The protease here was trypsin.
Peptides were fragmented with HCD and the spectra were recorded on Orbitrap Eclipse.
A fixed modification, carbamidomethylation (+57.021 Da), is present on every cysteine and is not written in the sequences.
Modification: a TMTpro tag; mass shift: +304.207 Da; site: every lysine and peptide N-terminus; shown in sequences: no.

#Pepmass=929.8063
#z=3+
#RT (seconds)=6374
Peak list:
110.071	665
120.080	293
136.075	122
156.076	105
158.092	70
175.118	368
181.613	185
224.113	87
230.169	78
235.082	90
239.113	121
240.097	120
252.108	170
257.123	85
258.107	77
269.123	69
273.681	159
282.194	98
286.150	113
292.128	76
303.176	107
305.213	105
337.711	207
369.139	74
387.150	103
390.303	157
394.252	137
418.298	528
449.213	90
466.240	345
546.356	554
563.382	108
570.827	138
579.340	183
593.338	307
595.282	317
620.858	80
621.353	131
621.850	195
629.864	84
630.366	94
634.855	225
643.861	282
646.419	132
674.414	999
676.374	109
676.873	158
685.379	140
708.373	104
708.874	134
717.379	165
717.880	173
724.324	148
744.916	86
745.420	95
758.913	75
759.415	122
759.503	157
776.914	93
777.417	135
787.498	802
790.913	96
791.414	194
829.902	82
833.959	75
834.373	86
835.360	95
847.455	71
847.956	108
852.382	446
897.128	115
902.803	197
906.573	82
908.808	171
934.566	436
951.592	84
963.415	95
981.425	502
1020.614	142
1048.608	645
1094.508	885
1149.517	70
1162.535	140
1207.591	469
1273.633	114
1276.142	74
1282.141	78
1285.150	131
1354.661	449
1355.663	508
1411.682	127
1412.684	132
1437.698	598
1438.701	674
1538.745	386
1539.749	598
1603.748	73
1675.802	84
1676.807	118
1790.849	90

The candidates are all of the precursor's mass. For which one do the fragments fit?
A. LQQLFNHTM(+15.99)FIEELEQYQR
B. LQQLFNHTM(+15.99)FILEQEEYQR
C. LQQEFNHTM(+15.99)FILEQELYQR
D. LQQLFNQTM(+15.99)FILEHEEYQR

Select B (LQQLFNHTM(+15.99)FILEQEEYQR).

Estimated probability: 99%
Marked peaks:
110.071 → Imm-H
120.080 → Imm-F
136.075 → Imm-Y
158.092 → y1-NH3+
175.118 → y1+
224.113 → NH-CO internal
239.113 → HT internal
240.097 → EQ-H2O internal
252.108 → NH internal
257.123 → QQ internal
258.107 → EQ internal
286.150 → y2-NH3+
292.128 → YQ internal
303.176 → y2+
305.213 → whole tag
369.139 → EQE-H2O internal
387.150 → EQE internal
390.303 → a1+
418.298 → b1+
449.213 → y3-NH3+
466.240 → y3+
546.356 → b2+
593.338 → b7++
595.282 → y4+
634.855 → b8-H2O++
643.861 → b8++
646.419 → a3+
674.414 → b3+
708.373 → b9-H2O++
708.874 → b9-H2O++ iso1
717.379 → b9++
717.880 → b9++ iso1
724.324 → y5+
759.503 → a4+
787.498 → b4+
790.913 → b10++
834.373 → y6-H2O+
835.360 → y6-NH3+
847.455 → b11++
847.956 → b11++ iso1
852.382 → y6+
906.573 → a5+
934.566 → b5+
963.415 → y7-H2O+
981.425 → y7+
1020.614 → a6+
1048.608 → b6+
1094.508 → y8+
1207.591 → y9+
1354.661 → y10+
1355.663 → y10+ iso1
1437.698 → y11-CH4SO+
1438.701 → y11-CH4SO+ iso1
1538.745 → y12-CH4SO+
1539.749 → y12-CH4SO+ iso1
1675.802 → y13-CH4SO+
1676.807 → y13-CH4SO+ iso1